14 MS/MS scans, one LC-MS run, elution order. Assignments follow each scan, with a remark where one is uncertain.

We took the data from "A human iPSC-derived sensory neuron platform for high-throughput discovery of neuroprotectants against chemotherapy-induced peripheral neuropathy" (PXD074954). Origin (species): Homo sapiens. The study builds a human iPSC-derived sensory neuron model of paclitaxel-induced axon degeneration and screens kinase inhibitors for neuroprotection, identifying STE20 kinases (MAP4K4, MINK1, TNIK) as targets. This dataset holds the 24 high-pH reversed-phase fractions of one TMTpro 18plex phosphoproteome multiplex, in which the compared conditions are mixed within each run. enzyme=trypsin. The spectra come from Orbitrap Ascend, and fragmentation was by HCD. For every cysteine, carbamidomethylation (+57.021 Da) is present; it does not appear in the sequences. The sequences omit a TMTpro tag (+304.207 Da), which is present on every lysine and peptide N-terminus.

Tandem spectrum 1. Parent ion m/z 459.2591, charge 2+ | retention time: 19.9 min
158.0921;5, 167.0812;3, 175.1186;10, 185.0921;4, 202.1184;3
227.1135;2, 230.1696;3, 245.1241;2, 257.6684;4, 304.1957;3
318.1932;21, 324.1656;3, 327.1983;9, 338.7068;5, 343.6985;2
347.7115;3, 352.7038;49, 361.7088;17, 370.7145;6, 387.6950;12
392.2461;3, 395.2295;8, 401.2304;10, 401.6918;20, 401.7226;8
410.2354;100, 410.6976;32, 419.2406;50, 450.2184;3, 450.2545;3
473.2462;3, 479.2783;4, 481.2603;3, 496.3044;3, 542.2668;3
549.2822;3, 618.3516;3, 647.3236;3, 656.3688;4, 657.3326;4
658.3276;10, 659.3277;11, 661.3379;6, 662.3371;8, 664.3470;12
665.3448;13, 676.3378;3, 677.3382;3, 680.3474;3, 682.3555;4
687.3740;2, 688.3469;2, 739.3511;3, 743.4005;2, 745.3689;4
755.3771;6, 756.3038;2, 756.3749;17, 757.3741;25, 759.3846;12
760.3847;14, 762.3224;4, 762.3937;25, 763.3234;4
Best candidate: AS(-h2o)PGGSR
Confidence in the match: tentative, 40%
Observed mass: 916.504 Da
Explained peaks: 158.0921 y1-NH3 | 175.1186 y1 | 245.1241 y2-NH3 | 450.2545 precursor-H2O^2 | 473.2462 y5 | 542.2668 y6 | 656.3688 b5 | 743.4005 b6

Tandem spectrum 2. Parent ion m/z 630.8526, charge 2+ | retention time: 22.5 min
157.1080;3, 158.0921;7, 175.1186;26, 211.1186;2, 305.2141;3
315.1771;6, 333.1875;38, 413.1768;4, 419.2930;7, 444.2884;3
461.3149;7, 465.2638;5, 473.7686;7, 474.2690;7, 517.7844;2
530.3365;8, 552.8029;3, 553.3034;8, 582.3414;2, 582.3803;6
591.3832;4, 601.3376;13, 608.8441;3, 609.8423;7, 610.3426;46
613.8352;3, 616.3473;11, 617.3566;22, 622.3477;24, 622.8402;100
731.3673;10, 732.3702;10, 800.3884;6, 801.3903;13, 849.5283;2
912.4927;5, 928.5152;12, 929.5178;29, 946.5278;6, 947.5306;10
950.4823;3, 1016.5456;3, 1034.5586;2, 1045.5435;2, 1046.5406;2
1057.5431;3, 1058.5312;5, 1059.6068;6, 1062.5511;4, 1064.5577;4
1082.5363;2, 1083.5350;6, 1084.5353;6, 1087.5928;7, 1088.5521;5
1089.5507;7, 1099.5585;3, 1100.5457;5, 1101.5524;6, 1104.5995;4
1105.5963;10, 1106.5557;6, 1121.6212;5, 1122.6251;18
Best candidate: not identified
Observed mass: 1259.691 Da

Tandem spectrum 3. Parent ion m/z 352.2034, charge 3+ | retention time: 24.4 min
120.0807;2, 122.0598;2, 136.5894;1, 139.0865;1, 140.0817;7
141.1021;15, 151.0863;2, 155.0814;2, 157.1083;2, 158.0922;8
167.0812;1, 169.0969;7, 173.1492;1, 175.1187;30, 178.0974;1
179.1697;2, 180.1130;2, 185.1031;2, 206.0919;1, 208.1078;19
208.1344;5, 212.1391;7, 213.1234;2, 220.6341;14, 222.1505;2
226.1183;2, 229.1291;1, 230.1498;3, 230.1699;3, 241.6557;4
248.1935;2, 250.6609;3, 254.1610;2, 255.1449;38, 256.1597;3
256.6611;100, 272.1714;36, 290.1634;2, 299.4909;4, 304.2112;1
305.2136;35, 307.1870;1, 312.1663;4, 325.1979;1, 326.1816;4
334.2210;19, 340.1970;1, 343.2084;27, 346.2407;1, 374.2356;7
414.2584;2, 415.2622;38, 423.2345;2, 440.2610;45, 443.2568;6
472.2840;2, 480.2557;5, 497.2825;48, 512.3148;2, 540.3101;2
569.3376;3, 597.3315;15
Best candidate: S(-h2o)SPGPAPR
Confidence in the match: leaning, 70%
Other contenders: SS(-h2o)PGPAPR, doubtful, 15%
Source protein: Transmembrane protein 245 (TMEM245, Q9H330); Observed mass: 1053.588 Da
Explained peaks for the leading candidate: 136.5894 y2^2 | 141.1021 int(PA-CO) | 155.0814 int(PG) | 157.1083 y1-H2O | 158.0922 y1-NH3 | 169.0969 int(PA) | 175.1187 y1 | 220.6341 y4^2 | 226.1183 int(GPA) | 254.1610 y2-H2O | 255.1449 y2-NH3 | 272.1714 y2 | 305.2136 intact tag | 325.1979 y3-H2O | 326.1816 y3-NH3 | 343.2084 y3 | 346.2407 a1 | 374.2356 b1 | 423.2345 y4-NH3 | 440.2610 y4 | 443.2568 b2-H2O | 480.2557 y5-NH3 | 497.2825 y5 | 540.3101 b3-H2O | 597.3315 b4-H2O

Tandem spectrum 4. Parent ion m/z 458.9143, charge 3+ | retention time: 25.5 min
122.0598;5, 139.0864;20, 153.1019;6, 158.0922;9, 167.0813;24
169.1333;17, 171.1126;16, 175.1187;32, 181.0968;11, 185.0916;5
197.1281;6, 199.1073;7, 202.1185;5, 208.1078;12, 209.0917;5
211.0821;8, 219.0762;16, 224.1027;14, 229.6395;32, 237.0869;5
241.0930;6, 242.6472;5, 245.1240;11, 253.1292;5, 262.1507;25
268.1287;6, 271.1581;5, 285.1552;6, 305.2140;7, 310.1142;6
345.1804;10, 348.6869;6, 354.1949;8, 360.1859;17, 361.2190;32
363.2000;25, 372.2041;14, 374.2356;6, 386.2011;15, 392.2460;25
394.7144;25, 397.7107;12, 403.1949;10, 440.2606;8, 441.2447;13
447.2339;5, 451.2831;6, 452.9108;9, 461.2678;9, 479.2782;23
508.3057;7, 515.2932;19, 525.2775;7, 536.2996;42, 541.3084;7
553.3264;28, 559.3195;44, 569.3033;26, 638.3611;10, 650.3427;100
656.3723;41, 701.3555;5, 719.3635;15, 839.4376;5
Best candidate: SSGNS(-h2o)PTPVSR
Confidence in the match: fairly confident, 90%
Calculated monoisotopic mass: 1373.7224 Da; Explained intensity: 69%; Source protein: BAG family molecular chaperone regulator 4 (BAG4, O95429); Observed mass: 1373.721 Da; Order not fixed by the main ion series: none
Explained peaks: 139.0864 int(S(-h2o)P-CO) | 158.0922 y1-NH3 | 167.0813 int(S(-h2o)P) | 169.1333 int(PV-CO) | 171.1126 int(PT-CO) | 175.1187 y1 | 181.0968 int(PT-H2O) | 197.1281 int(PV) | 199.1073 int(PT) | 229.6395 y4^2 | 241.0930 int(GNS(-h2o)) | 245.1240 y2-NH3 | 262.1507 y2 | 268.1287 int(S(-h2o)PT) | 271.1581 y5-H2O^2 | 305.2140 intact tag | 354.1949 y7-H2O^2 | 361.2190 y3 | 363.2000 y7^2 | 392.2460 b1 | 440.2606 y4-H2O | 441.2447 y4-NH3 | 451.2831 a2 | 452.9108 precursor-H2O^3 | 461.2678 b2-H2O | 479.2782 b2 | 508.3057 a3 | 536.2996 b3 | 541.3084 y5-H2O | 559.3195 y5 | 638.3611 y6-H2O | 650.3427 b4 | 656.3723 y6 | 701.3555 b5-H2O | 719.3635 b5 | 839.4376 y8

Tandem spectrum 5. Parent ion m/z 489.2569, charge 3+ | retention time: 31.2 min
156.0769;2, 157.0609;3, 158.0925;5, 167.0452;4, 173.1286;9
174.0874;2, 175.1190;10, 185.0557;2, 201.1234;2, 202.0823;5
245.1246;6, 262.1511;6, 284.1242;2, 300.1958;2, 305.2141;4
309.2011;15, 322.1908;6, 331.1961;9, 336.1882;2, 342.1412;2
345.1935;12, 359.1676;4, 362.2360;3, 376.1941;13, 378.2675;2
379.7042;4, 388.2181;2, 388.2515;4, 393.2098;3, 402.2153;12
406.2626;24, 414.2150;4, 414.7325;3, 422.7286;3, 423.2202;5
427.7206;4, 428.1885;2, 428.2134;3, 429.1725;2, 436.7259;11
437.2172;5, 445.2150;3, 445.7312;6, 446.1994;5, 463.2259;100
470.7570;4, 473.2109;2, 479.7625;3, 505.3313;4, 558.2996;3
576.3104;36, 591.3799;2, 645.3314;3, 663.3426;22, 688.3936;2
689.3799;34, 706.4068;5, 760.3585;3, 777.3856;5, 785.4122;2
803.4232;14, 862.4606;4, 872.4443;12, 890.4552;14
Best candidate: TVS(-h2o)DNSLSNSR
Confidence in the match: fairly confident, 85%
Other contenders: TVSD(-h2o)NSLSNSR, doubtful, 5%
Calculated monoisotopic mass: 1464.7493 Da; Explained intensity: 72%; Source protein: Formin-binding protein 1 (FNBP1, Q96RU3); Observed mass: 1464.749 Da; Order not fixed by the main ion series: S3-D4
Explained peaks for the leading candidate: 157.0609 int(S(-h2o)D-CO) | 158.0925 y1-NH3 | 167.0452 int(S(-h2o)D-H2O) | 173.1286 int(SL-CO) | 174.0874 int(NS-CO) | 175.1190 y1 | 185.0557 int(S(-h2o)D) | 201.1234 int(SL) | 202.0823 int(NS) | 245.1246 y2-NH3 | 262.1511 y2 | 284.1242 int(VS(-h2o)D) | 305.2141 intact tag | 359.1676 y3-NH3 | 376.1941 y3 | 378.2675 a1 | 406.2626 b1 | 445.2150 y4-H2O | 446.1994 y4-NH3 | 463.2259 y4 | 505.3313 b2 | 558.2996 y5-H2O | 576.3104 y5 | 645.3314 y6-H2O | 663.3426 y6 | 689.3799 b4 | 760.3585 y7-NH3 | 777.3856 y7 | 785.4122 b5-H2O | 803.4232 b5 | 862.4606 a6 | 872.4443 b6-H2O | 890.4552 b6

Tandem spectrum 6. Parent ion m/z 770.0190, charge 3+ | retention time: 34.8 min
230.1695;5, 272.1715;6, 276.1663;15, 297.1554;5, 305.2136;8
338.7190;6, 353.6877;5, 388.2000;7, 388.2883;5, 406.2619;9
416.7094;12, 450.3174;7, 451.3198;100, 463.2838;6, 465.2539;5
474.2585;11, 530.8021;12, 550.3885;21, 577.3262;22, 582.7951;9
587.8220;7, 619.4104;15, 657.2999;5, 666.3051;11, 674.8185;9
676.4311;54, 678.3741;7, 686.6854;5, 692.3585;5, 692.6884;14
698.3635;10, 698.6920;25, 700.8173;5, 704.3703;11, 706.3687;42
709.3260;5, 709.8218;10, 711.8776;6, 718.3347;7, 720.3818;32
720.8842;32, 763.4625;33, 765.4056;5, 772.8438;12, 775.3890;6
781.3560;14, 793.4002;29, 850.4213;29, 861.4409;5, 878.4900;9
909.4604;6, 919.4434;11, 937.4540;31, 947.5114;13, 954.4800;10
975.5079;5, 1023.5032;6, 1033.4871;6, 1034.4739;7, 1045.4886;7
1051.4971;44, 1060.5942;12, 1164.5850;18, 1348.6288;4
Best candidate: TGNESGSNLS(ph)DSGS(ph)VK with an M+1 precursor
Confidence in the match: confident, 99%
Calculated monoisotopic mass: 2306.0326 Da; Explained intensity: 60%; Source protein: CAP-Gly domain-containing linker protein 2 (CLIP2, Q9UDT6); Observed mass: 2307.035 Da (M+1 peak); Order not fixed by the main ion series: S10-D11, S12-S14
Explained peaks: 305.2136 intact tag | 338.7190 y4-H3PO4^2 | 406.2619 b1 | 451.3198 y1 | 463.2838 b2 | 550.3885 y2 | 577.3262 b3 | 619.4104 y3-H3PO4 | 676.4311 y4-H3PO4 | 678.3741 a4 | 706.3687 b4 | 763.4625 y5-H3PO4 | 765.4056 a5 | 775.3890 b5-H2O | 793.4002 b5 | 850.4213 b6 | 861.4409 y5 | 878.4900 y6-H3PO4 | 909.4604 a7 | 919.4434 b7-H2O | 937.4540 b7 | 1023.5032 a8 | 1033.4871 b8-H2O | 1034.4739 b8-NH3 | 1045.4886 y7-H3PO4 | 1051.4971 b8 | 1164.5850 b9 | 1348.6288 b11-H3PO4

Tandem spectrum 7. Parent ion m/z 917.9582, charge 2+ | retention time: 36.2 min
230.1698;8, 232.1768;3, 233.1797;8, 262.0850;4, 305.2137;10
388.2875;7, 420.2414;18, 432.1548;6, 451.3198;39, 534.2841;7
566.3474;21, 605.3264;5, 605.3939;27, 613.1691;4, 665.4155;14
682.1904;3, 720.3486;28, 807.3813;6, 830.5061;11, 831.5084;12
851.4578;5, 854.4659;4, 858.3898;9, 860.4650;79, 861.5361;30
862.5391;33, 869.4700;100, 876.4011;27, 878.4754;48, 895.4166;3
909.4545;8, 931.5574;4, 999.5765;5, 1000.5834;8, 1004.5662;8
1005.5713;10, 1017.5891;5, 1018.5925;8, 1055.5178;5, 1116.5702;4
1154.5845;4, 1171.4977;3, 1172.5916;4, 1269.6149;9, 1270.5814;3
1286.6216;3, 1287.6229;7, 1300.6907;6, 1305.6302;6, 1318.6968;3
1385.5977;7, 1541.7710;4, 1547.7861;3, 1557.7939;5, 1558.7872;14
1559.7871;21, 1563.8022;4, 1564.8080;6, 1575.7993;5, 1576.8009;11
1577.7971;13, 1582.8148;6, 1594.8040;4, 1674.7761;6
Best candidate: DNADSS(ph)PVVDK
Confidence in the match: confident, 98%
Calculated monoisotopic mass: 1833.9007 Da; Explained intensity: 31%; Source protein: Kinectin (KTN1, Q86UP2); Observed mass: 1833.902 Da; Order not fixed by the main ion series: P7-V8
Explained peaks: 305.2137 intact tag | 420.2414 b1 | 451.3198 y1 | 534.2841 b2 | 566.3474 y2 | 605.3264 b3 | 665.4155 y3 | 720.3486 b4 | 807.3813 b5 | 861.5361 y5 | 862.5391 y5 M+1 | 876.4011 b6-H3PO4 | 1017.5891 y7-H3PO4 | 1286.6216 b10-H3PO4

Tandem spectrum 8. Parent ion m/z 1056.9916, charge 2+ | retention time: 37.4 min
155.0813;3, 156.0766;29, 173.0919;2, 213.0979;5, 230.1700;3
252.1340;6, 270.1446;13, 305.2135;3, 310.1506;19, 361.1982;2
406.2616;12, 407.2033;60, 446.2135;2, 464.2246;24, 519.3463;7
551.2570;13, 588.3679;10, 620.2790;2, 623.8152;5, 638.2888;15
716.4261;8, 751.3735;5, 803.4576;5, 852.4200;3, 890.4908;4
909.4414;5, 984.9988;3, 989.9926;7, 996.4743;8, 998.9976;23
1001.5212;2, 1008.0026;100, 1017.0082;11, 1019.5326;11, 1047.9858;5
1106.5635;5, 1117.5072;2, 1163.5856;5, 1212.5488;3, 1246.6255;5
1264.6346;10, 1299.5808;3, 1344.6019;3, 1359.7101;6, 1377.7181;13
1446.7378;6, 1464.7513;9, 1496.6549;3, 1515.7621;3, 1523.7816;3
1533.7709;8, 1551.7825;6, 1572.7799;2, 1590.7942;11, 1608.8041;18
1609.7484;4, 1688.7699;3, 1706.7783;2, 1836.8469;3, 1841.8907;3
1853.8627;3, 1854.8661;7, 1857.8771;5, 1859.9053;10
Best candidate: TLS(ph)QSSESGTLSSGPPGH
Confidence in the match: fairly confident, 95%
Calculated monoisotopic mass: 2111.9697 Da; Explained intensity: 75%; Source protein: Protein NDRG2 (NDRG2, Q9UN36); Observed mass: 2111.969 Da; Order not fixed by the main ion series: S3-Q4, S6-E7
Explained peaks: 155.0813 int(GP) | 156.0766 y1 | 213.0979 y2 | 252.1340 int(GPP) | 305.2135 intact tag | 310.1506 y3 | 406.2616 b1 | 407.2033 y4 | 464.2246 y5 | 519.3463 b2 | 551.2570 y6 | 588.3679 b3-H3PO4 | 620.2790 y7-H2O | 638.2888 y7 | 716.4261 b4-H3PO4 | 751.3735 y8 | 803.4576 b5-H3PO4 | 852.4200 y9 | 890.4908 b6-H3PO4 | 909.4414 y10 | 996.4743 y11 | 1008.0026 precursor-H3PO4^2 | 1019.5326 b7-H3PO4 | 1047.9858 precursor-H2O^2 | 1106.5635 b8-H3PO4 | 1117.5072 b7 | 1163.5856 b9-H3PO4 | 1212.5488 y13 | 1264.6346 b10-H3PO4 | 1299.5808 y14 | 1344.6019 b10-H2O | 1377.7181 b11-H3PO4 | 1464.7513 b12-H3PO4 | 1496.6549 y16-H3PO4 | 1551.7825 b13-H3PO4 | 1608.8041 b14-H3PO4 | 1609.7484 y17-H3PO4 | 1688.7699 b14-H2O | 1706.7783 b14

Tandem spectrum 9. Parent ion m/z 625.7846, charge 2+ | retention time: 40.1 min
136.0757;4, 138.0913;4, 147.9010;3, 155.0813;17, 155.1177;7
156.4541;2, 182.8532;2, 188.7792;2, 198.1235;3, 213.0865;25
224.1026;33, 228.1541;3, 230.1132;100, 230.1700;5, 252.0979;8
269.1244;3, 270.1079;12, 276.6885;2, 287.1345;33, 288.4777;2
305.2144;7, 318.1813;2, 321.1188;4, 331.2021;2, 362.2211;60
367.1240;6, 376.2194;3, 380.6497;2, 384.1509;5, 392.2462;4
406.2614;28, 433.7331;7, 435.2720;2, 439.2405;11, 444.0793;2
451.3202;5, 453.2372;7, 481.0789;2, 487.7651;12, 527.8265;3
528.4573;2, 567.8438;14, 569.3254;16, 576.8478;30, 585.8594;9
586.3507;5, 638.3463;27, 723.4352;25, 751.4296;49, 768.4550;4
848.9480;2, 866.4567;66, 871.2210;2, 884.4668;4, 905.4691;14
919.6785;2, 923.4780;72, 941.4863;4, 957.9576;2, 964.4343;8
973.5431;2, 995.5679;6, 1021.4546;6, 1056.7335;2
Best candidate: TYS(ph)IDGPN
Confidence in the match: confident, 99%
Calculated monoisotopic mass: 1249.5552 Da; Explained intensity: 58%; Source protein: Erbin (ERBIN, Q96RT1); Observed mass: 1249.555 Da; Order not fixed by the main ion series: S3-D5, P7-N8
Explained peaks: 136.0757 imm. Y | 155.0813 int(GP) | 213.0865 y2-NH3 | 230.1132 y2 | 269.1244 y3-H2O | 270.1079 y3-NH3 | 287.1345 y3 | 305.2144 intact tag | 384.1509 y4-H2O | 406.2614 b1 | 569.3254 b2 | 638.3463 b3-H3PO4 | 751.4296 b4-H3PO4 | 866.4567 b5-H3PO4 | 923.4780 b6-H3PO4 | 964.4343 b5 | 1021.4546 b6

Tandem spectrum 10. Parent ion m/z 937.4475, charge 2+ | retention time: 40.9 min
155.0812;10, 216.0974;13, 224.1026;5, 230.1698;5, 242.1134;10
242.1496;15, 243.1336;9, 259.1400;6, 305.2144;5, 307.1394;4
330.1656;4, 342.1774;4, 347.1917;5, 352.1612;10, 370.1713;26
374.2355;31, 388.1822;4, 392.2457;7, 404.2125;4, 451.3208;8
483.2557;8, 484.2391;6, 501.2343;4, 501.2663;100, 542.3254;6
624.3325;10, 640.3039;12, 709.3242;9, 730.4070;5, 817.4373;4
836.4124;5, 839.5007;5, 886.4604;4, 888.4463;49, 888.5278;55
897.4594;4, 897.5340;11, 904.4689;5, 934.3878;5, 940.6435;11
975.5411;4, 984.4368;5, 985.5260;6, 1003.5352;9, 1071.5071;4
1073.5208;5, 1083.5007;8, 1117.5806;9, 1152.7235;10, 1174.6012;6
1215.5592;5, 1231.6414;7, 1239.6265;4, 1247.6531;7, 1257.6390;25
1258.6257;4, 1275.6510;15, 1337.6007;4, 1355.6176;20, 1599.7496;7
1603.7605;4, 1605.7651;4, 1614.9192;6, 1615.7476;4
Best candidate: S(ph)PASTSSVNGTPGSQL
Confidence in the match: confident, 98%
Calculated monoisotopic mass: 1872.8791 Da; Explained intensity: 57%; Source protein: Serine/threonine-protein kinase DCLK1 (DCLK1, O15075); Observed mass: 1872.880 Da; Order not fixed by the main ion series: S1-A3, S4-N9, G10-T11, S14-L16
Explained peaks: 155.0812 int(PG) | 216.0974 int(SQ) | 224.1026 int(PGS-H2O) | 242.1134 int(PGS) | 242.1496 y2-H2O | 243.1336 y2-NH3 | 305.2144 intact tag | 330.1656 y3-NH3 | 347.1917 y3 | 370.1713 int(NGTP) | 388.1822 int(SSVN) | 404.2125 y4 | 483.2557 y5-H2O | 484.2391 y5-NH3 | 501.2663 y5 | 542.3254 b3-H3PO4 | 640.3039 b3 | 709.3242 b4-H2O | 730.4070 b5-H3PO4 | 817.4373 b6-H3PO4 | 888.4463 precursor-H3PO4^2 | 904.4689 b7-H3PO4 | 984.4368 b7-H2O | 1003.5352 b8-H3PO4 | 1083.5007 b8-H2O | 1117.5806 b9-H3PO4 | 1174.6012 b10-H3PO4 | 1215.5592 b9 | 1275.6510 b11-H3PO4 | 1355.6176 b11-H2O

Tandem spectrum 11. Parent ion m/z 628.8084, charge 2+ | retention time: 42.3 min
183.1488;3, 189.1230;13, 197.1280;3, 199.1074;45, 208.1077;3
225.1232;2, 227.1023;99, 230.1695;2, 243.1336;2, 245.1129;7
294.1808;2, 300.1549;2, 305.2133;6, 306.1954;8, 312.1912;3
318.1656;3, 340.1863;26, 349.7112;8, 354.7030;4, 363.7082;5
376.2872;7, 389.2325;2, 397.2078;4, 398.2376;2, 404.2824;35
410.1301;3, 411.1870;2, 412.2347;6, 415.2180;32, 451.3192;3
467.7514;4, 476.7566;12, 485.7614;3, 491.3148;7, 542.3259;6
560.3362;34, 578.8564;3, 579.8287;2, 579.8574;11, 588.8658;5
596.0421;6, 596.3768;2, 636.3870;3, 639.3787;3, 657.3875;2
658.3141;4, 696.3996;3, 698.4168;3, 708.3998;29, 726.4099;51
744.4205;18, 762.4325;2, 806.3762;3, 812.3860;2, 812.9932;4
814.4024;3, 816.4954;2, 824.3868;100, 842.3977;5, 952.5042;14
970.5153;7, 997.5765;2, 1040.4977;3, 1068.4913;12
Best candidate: VSS(ph)PSPELG
Confidence in the match: confident, 98%
Calculated monoisotopic mass: 1255.6022 Da; Explained intensity: 66%; Source protein: GAS2-like protein 1 (GAS2L1, Q99501); Observed mass: 1255.602 Da; Order not fixed by the main ion series: P4-S5, L8-G9
Explained peaks: 189.1230 y2 | 199.1074 int(PE-CO) | 225.1232 int(EL-H2O) | 227.1023 int(PE) | 243.1336 int(EL) | 300.1549 y3-H2O | 305.2133 intact tag | 318.1656 y3 | 340.1863 int(PEL) | 376.2872 a1 | 397.2078 y4-H2O | 404.2824 b1 | 411.1870 int(PSPE) | 415.2180 y4 | 491.3148 b2 | 560.3362 b3-H3PO4 | 657.3875 b4-H3PO4 | 658.3141 b3 | 744.4205 b5-H3PO4 | 814.4024 a5 | 824.3868 b5-H2O | 842.3977 b5 | 970.5153 b7-H3PO4 | 1040.4977 a7 | 1068.4913 b7

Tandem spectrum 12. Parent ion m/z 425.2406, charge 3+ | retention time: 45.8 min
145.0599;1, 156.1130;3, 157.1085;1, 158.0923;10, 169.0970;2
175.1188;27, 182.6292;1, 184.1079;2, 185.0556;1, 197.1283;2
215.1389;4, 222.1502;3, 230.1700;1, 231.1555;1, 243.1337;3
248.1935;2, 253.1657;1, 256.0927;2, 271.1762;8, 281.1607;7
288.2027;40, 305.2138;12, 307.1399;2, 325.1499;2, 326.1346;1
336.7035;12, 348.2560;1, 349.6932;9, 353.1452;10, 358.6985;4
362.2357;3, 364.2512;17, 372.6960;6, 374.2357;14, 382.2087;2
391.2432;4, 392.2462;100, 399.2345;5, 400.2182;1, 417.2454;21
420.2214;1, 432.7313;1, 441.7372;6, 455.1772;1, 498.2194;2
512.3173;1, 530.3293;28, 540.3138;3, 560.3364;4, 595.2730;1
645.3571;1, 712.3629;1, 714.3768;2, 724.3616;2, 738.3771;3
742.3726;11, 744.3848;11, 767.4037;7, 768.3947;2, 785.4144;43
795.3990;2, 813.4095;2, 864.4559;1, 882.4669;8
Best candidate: SPAS(-h2o)DLELR
Confidence in the match: fairly confident, 90%
Calculated monoisotopic mass: 1272.6999 Da; Explained intensity: 77%; Source protein: Striated muscle preferentially expressed protein kinase (SPEG, Q15772); Observed mass: 1272.700 Da; Order not fixed by the main ion series: none
Explained peaks: 157.1085 y1-H2O | 158.0923 y1-NH3 | 169.0970 int(PA) | 175.1188 y1 | 185.0556 int(S(-h2o)D) | 215.1389 int(LE-CO) | 243.1337 int(LE) | 256.0927 int(AS(-h2o)D) | 271.1762 y2-NH3 | 288.2027 y2 | 305.2138 intact tag | 353.1452 int(PAS(-h2o)D) | 364.2512 a1 | 392.2462 b1 | 399.2345 y3-H2O | 400.2182 y3-NH3 | 417.2454 y3 | 432.7313 y8-H2O^2 | 441.7372 y8^2 | 512.3173 y4-H2O | 530.3293 y4 | 560.3364 b3 | 595.2730 int(PAS(-h2o)DLE) | 645.3571 y5 | 714.3768 y6 | 744.3848 b5 | 767.4037 y7-H2O | 768.3947 y7-NH3 | 785.4144 y7 | 864.4559 y8-H2O | 882.4669 y8

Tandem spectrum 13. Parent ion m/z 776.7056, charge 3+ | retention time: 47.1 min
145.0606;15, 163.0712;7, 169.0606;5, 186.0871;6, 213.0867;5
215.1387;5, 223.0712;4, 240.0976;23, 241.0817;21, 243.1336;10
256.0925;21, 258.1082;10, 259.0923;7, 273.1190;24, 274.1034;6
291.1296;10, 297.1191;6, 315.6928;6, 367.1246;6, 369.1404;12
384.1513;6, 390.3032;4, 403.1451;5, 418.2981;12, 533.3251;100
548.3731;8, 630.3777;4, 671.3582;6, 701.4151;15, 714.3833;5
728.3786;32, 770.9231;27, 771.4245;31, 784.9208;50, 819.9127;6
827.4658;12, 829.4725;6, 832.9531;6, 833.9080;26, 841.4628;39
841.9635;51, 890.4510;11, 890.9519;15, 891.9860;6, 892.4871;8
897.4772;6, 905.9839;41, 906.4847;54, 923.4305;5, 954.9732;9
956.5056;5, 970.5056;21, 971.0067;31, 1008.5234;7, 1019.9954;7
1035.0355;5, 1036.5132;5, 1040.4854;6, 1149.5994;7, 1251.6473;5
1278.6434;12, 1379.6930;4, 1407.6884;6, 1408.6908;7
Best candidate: LDPAQS(ph)ASRENLLEEQGS
Confidence in the match: leaning, 80%
Other contenders: LDPAQSAS(ph)RENLLEEQGS, doubtful, 20%
Source protein: Spectrin alpha chain, non-erythrocytic 1 (SPTAN1, Q13813); Observed mass: 2327.095 Da
Explained peaks for the leading candidate: 145.0606 y2-H2O | 163.0712 y2 | 186.0871 int(QG) | 213.0867 int(DP) | 215.1387 int(LE-CO) | 240.0976 int(EQ-H2O) | 241.0817 int(EE-H2O) | 243.1336 int(LE) | 258.1082 int(EQ) | 259.0923 int(EE) | 273.1190 y3-H2O | 274.1034 y3-NH3 | 291.1296 y3 | 390.3032 a1 | 403.1451 y4-NH3 | 418.2981 b1 | 533.3251 b2 | 630.3777 b3 | 671.3582 b10-H3PO4^2 | 701.4151 b4 | 728.3786 b11-H3PO4^2 | 784.9208 b12-H3PO4^2 | 829.4725 b5 | 833.9080 b12^2 | 841.4628 b13-H3PO4^2 | 841.9635 b13-H3PO4^2 M+1 | 890.4510 b13^2 | 890.9519 b13^2 M+1 | 905.9839 b14-H3PO4^2 | 906.4847 b14-H3PO4^2 M+1 | 954.9732 b14^2 | 970.5056 b15-H3PO4^2 | 971.0067 b15-H3PO4^2 M+1

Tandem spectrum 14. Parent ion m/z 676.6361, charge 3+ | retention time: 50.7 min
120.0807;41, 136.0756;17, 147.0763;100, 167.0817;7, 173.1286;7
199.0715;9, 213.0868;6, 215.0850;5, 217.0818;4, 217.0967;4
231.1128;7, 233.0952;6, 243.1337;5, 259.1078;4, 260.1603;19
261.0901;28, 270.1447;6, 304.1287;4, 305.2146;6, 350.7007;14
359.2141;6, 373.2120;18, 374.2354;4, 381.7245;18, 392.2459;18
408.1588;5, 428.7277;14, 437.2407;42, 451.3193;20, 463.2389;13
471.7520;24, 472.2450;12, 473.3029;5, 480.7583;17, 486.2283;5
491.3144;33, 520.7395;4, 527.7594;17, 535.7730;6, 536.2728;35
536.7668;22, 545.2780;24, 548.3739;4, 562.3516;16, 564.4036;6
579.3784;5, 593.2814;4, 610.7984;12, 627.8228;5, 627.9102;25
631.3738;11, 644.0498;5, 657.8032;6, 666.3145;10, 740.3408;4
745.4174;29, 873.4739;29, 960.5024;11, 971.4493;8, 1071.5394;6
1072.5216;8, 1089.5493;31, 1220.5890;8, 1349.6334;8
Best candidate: SVAS(ph)NQSEMEFSSLQ
Confidence in the match: confident, 99%
Calculated monoisotopic mass: 2026.8879 Da; Explained intensity: 47%; Source protein: Cell cycle and apoptosis regulator protein 2 (CCAR2, Q8N163); Observed mass: 2026.886 Da; Order not fixed by the main ion series: S4-Q6, S7-S13
Explained peaks: 120.0807 imm. F | 147.0763 y1 | 199.0715 int(SE-H2O) | 217.0818 int(SE) | 233.0952 int(EM-CO) | 243.1337 y2-NH3 | 260.1603 y2 | 261.0901 int(EM) | 305.2146 intact tag | 392.2459 b1 | 408.1588 int(MEF) | 473.3029 b2-H2O | 491.3144 b2 | 562.3516 b3 | 631.3738 b4-H3PO4 | 745.4174 b5-H3PO4 | 873.4739 b6-H3PO4 | 960.5024 b7-H3PO4 | 971.4493 b6 | 1089.5493 b8-H3PO4 | 1220.5890 b9-H3PO4 | 1349.6334 b10-H3PO4